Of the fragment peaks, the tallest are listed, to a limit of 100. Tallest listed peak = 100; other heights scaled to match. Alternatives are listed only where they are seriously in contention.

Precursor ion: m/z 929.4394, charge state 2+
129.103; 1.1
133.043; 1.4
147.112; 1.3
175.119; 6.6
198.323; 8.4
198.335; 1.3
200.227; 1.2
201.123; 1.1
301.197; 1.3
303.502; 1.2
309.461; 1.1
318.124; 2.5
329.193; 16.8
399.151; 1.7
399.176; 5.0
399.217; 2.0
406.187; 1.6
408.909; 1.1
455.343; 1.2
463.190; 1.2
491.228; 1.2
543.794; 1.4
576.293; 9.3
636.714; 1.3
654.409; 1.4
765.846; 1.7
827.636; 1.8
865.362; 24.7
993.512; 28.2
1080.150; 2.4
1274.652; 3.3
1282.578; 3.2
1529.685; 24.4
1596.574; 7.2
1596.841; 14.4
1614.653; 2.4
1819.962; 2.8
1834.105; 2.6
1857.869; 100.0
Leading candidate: TARPPQLNDC(cam)EGLAC(cam)R
Match probability: 0.90
Elemental formula: C74H124N26O26S2; Theoretical neutral mass: 1856.8622 Da; Error: +1.1 ppm; Explained intensity: 75%; Backbone bonds with an ion: 5 of 15
Peaks accounted for:
ion	m/z
prec	1857.869
b9	993.512
y7	865.362
y13	1529.685
b3	329.193
y5	576.293
y1	175.119
b11	1282.578
y2-NH3	318.124
y3	406.187
immonium C(cam)	133.043
a3	301.197

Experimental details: The origin of the sample is Schistosoma mansoni. Sample details: material: esophageal fragment; time: adult, 45 days after mouse infection. The protein sample was treated with trypsin for digestion.